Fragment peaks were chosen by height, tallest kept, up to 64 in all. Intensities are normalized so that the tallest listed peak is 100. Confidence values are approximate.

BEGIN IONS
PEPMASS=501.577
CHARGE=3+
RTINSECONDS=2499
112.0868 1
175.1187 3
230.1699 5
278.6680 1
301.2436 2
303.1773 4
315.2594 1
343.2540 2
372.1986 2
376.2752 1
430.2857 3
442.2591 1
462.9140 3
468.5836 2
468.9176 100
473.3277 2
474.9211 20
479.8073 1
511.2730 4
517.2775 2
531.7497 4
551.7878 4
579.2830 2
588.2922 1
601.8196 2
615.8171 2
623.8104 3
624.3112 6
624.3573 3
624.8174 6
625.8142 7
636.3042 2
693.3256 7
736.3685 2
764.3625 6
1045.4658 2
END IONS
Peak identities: imm. R-NH3 at 112.0868 | y_1 at 175.1187 | cleaved tag at 230.1699 | y_2 at 303.1773 | a_1 at 315.2594 | b_1 at 343.2540 | y_3-H3PO4 at 372.1986 | b_2 at 430.2857 | parent-H3PO4^3 at 468.9176 | b_8^2 at 517.2775 | y_10-H3PO4^2 at 531.7497 | b_9-H3PO4^2 at 551.7878 | b_3 at 579.2830 | b_10-H3PO4^2 at 615.8171 | b_4 at 636.3042 | b_5 at 693.3256 | a_6 at 736.3685 | b_6 at 764.3625
Sequences that fit: {"[TMT6plex]-ISC[Methylthio]GGAIRS[Phospho]QR": "secure"}
Elemental formula: C54[13C]4H105N19[15N]O20PS2 | Theoretical neutral mass: 1501.7098 Da | Share of listed intensity explained: 69% | Bond coverage: 9 of 10 | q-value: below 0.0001 | Protein match: Titin (Ttn, A2ASS6) | Neutral mass: 1501.709 Da | Residues whose order the peaks leave open: I7-R8

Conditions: The sample was prepared from Mus musculus. Sample conditions: strain: C57BL/6J; material: quadriceps muscle; extract: TiO2 phosphopeptide enrichment (acetyl-lysine flow-through); sex: female; mixed groups: young, aged, aged + Corylin, pooled reference. The protease used was trypsin. Recorded on Orbitrap Fusion Lumos.